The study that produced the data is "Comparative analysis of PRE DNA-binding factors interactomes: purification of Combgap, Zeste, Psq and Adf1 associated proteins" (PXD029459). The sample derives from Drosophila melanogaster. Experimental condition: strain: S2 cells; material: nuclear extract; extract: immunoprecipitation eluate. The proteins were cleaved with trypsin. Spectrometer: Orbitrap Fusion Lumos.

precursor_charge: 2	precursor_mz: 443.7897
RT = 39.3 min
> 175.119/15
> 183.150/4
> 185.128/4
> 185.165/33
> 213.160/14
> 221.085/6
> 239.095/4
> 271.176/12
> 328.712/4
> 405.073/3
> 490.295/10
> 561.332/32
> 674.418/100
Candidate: LVLATTLR (confident)
Formula: C40H75N11O11
Error: +0.1 ppm
Explained intensity: 93%
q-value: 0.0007
Source protein: DNA-directed RNA polymerases I, II, and III subunit RPABC3 (Polr2H, Q9VNZ3)
Protein's organism: Drosophila melanogaster
Peak assignments: 175.119 y1; 490.295 y4; 561.332 y5; 674.418 y6; 213.160 b2; 271.176 y2-NH3; 328.712 y6-H2O^2; 185.165 a2; 185.128 int LA